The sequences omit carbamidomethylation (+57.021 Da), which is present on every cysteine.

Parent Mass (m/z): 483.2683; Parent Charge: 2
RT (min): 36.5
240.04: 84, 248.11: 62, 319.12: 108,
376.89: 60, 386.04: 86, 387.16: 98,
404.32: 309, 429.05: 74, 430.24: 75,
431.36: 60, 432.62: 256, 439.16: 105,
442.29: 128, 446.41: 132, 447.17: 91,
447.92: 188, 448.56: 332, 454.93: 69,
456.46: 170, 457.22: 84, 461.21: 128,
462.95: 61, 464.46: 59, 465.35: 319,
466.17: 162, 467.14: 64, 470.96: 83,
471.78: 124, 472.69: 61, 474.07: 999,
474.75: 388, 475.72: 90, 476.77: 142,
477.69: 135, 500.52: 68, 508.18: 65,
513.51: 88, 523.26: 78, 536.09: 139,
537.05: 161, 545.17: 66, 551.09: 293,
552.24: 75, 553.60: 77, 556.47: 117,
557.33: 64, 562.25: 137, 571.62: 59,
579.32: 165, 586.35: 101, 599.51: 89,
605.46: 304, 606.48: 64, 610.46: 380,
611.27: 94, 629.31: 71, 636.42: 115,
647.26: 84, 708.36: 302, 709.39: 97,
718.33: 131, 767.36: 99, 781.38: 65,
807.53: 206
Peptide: GTVEFIATK (prob. 99%)
Elemental formula: C44H72N10O14
Monoisotopic mass: 964.5229 Da
Intensity explained: 30%
Neutral mass: 964.522 Da
Annotated peaks:
248.11	y2
319.12	y3
579.32	y5
708.36	y6
807.53	y7
404.32	y7(2+)
454.93	y8(2+)
387.16	b4
647.26	b6
718.33	b7
240.04	b3-H2O
629.31	b6-H2O
474.07	precursor-H2O(2+)
709.39	y6 13C

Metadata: Proteolytic enzyme: trypsin. Fragmentation used: CID. Fragments were measured at unit resolution, so match them within 0.5 m/z.